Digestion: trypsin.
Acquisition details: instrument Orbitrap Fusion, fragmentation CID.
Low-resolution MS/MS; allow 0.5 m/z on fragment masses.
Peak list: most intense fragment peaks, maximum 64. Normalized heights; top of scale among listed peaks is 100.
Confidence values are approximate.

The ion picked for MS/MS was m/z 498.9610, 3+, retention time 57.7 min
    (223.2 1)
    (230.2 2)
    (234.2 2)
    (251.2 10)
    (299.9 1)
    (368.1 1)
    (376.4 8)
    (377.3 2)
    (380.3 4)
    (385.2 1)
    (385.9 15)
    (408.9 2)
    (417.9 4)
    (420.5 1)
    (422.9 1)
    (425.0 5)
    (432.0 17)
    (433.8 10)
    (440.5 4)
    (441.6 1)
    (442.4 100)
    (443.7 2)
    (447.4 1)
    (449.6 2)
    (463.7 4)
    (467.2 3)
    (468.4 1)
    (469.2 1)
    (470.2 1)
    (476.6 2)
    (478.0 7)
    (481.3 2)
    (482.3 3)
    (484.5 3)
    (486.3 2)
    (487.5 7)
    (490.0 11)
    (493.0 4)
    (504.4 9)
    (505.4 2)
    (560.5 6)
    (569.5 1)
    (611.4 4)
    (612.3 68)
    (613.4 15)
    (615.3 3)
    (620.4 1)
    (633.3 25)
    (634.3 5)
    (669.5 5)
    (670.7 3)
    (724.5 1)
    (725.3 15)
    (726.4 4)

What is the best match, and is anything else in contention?
(+229.16)-GPLDLHEQK(+229.16) [firm, 99%]

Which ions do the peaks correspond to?
ion	m/z
y1	376.4
y2	504.4
y3	633.3
y4(2+)	385.9
y5(2+)	442.4
b4	612.3
b5	725.3
b6(2+)	432.0
b8(2+)	560.5
y3-H2O	615.3
y1 isotope	377.3
y2 isotope	505.4
b4 isotope	613.4
y3 isotope	634.3
b5 isotope	726.4

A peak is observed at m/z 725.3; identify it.
It is b5 at m/z 725.3: the first 5 residues (GPLDL), charge 1+.